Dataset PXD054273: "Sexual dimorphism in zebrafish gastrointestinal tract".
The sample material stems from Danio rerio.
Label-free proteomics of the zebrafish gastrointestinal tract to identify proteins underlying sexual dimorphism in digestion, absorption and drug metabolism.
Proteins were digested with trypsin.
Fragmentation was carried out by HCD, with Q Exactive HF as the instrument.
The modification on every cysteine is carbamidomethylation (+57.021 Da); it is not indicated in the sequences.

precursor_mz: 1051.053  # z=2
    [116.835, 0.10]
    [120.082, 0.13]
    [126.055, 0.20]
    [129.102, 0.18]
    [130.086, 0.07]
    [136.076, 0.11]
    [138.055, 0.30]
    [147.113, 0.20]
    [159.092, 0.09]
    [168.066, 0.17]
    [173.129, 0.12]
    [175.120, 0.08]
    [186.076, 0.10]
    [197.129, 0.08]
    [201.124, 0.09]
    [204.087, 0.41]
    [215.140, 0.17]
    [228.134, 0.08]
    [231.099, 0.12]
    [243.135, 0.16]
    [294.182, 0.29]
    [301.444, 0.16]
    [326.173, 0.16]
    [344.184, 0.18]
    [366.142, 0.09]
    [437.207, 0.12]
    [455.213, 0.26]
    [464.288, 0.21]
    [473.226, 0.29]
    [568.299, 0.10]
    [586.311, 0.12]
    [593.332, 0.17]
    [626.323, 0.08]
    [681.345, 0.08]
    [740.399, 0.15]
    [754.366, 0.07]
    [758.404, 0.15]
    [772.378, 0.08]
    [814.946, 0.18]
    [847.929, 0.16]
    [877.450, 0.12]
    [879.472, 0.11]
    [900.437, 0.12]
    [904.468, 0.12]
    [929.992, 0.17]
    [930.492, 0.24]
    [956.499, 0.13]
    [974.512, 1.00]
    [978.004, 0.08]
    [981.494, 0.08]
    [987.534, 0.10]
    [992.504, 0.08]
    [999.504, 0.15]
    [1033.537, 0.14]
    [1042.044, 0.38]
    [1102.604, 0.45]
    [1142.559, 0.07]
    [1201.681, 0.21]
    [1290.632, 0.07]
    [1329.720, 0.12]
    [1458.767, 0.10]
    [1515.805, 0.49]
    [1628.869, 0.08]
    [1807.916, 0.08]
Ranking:
1) ELTELGEQVKPHFEGIFK - 99%
Molecular formula: C97H149N23O29
Theoretical neutral mass: 2100.0892 Da
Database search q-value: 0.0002
Species: Danio rerio
Precursor neutral mass: 2100.091 Da
Residues the ladder does not order: E1-L2
Peak labels: 120.08: immonium F, 129.10: y1-H2O, 130.09: y1-NH3, 147.11: y1, 215.14: a2, 228.13: internal QV, 231.10: internal TE, 243.14: b2, 294.18: y2, 326.17: b3-H2O, 344.18: b3, 455.21: b4-H2O, 464.29: y4, 473.23: b4, 568.30: b5-H2O, 586.31: b5, 593.33: y5, 740.40: y6, 754.37: b7-H2O, 758.40: y13^2, 772.38: b7, 814.95: y14^2, 847.93: b15^2, 877.45: y7, 879.47: y15^2, 900.44: b8, 904.47: b16^2, 929.99: y16^2, 930.49: y16^2 M+1, 956.50: y8-H2O, 974.51: y8, 978.00: b17^2, 981.49: b9-H2O, 999.50: b9, 1042.04: prec-H2O^2, 1102.60: y9, 1201.68: y10, 1329.72: y11, 1458.77: y12, 1515.81: y13, 1628.87: y14, 1807.92: b16